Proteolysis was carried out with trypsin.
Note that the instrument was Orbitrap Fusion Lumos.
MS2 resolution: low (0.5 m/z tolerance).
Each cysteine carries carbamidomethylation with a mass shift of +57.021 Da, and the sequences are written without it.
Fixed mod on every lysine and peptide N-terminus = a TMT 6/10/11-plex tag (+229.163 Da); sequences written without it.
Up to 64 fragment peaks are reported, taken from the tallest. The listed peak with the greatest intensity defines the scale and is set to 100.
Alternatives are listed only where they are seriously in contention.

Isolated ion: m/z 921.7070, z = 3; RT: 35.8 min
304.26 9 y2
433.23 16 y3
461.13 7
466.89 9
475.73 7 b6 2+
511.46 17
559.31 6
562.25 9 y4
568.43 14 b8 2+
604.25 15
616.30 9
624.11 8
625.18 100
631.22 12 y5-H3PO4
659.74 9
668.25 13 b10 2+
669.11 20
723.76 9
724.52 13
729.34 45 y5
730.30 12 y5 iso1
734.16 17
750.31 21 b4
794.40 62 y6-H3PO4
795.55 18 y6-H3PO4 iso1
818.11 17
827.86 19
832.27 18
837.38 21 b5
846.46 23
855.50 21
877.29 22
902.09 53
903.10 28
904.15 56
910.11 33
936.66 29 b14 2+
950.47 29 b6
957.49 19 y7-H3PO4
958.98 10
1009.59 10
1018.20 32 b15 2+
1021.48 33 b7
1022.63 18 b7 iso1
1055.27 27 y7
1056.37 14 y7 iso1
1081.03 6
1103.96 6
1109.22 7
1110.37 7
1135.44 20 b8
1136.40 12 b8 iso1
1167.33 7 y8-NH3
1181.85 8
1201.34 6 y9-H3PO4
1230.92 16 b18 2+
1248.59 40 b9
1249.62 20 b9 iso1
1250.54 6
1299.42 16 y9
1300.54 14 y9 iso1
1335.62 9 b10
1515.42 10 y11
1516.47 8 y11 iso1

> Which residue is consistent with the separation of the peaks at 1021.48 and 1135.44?
The gap comes to 113.96. The residue that fits is asparagine (N), residue mass 114.04.

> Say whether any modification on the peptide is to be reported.
Yes. Present: oxidation on M2 and phosphorylation on S16.

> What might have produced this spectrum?
* EM[Oxidation]DESLANLSEDEYYS[Phospho]EEER - 99%

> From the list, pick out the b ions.
b4, b5, b6, b7, b8, b9, b10, b14, b15 and b18.